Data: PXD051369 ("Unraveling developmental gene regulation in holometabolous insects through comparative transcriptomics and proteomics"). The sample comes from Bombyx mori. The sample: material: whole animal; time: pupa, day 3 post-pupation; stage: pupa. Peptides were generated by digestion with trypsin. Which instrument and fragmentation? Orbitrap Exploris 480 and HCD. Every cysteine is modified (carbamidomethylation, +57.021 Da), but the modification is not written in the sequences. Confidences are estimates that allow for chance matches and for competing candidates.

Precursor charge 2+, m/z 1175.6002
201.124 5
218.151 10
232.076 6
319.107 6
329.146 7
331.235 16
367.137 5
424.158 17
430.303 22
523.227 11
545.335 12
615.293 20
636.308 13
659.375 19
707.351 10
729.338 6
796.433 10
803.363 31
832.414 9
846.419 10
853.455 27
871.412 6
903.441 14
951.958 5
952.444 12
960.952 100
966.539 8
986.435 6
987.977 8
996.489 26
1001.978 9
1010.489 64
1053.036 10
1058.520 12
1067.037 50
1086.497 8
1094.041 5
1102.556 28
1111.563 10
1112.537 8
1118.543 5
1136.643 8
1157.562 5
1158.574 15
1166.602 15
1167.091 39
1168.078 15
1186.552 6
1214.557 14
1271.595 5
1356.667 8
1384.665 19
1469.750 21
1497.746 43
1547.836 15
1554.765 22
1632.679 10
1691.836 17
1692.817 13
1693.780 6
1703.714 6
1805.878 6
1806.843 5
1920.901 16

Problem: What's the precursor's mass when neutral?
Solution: A neutral mass of 2349.186 Da follows from (m/z − 1.00728) × 2.

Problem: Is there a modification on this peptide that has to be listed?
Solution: Modifications to report: none.

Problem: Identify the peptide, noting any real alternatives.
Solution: ACSWAARPWQGLIGHNDVLAK (confident)

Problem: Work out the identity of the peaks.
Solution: y2-NH3 at 201.124, y2 at 218.151, b2 at 232.076, b3 at 319.107, int(NDV) at 329.146, y3 at 331.235, int(HND) at 367.137, int(GHND) at 424.158, y4 at 430.303, y5 at 545.335, y6 at 659.375, y7 at 796.433, b7 at 803.363, b15^2 at 846.419, y8 at 853.455, b16^2 at 903.441, b17-NH3^2 at 952.444, b17^2 at 960.952, y9 at 966.539, b18-NH3^2 at 1001.978, b18^2 at 1010.489, b19-NH3^2 at 1058.520, b19^2 at 1067.037, b9 at 1086.497, b20-NH3^2 at 1094.041, b20^2 at 1102.556, y11 at 1136.643, precursor-H2O^2 at 1166.602, precursor-NH3^2 at 1167.091, b10 at 1214.557, a12 at 1356.667, b12 at 1384.665, a13 at 1469.750, b13 at 1497.746, y14 at 1547.836, b14 at 1554.765, b15 at 1691.836, b16 at 1805.878, b17 at 1920.901

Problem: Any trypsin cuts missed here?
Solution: No, none.

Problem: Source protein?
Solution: Transferrin (692564, O97158), residues 283 to 303.

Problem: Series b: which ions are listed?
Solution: b2, b3, b7, b9, b10, b12, b13, b14, b15, b16, b17, b18, b19 and b20.